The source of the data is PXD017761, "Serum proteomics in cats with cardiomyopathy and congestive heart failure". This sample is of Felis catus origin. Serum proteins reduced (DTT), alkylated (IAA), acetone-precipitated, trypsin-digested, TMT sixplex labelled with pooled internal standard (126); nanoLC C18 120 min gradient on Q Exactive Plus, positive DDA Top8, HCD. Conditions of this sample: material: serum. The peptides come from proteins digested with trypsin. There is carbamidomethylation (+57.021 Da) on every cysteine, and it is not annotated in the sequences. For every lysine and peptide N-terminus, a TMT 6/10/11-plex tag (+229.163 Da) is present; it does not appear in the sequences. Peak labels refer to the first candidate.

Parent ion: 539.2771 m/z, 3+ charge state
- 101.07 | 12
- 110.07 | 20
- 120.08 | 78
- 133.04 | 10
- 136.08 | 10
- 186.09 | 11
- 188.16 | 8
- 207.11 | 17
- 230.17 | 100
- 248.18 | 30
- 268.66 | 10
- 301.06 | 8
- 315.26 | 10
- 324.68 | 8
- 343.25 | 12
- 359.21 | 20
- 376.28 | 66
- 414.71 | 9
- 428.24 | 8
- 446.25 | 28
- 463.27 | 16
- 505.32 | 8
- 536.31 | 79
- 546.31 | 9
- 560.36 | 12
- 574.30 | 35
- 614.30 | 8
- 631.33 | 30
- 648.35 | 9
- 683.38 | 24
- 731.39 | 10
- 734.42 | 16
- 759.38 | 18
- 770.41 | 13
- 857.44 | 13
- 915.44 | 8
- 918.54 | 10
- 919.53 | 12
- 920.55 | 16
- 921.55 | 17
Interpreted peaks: 376.28 y1, 536.31 y2, 268.66 y2^2+, 683.38 y3, 770.41 y4, 857.44 y5, 359.21 b1, 446.25 b2, 574.30 b3, 631.33 b4, 759.38 b5, 428.24 b2-18, 614.30 b4-17, 915.44 b7-18, 546.31 a3, 731.39 a5, 186.09 int QG, 101.07 Q immonium, 120.08 F immonium, 133.04 C(cam) immonium, 230.17 whole tag
Possible sequences:
1. ESQGQSSFCK, probability 0.99
Molecular formula: C62[13C]8H112N16[15N]2O23S
Matched intensity: 70%
Backbone bonds with an ion: 9 of 9
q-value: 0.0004
From protein: Selenoprotein P N-terminal domain-containing protein (TYROBP, A0ABI7YQN8)
Protein positions: 20-29
Specificity: one end was not made by the enzyme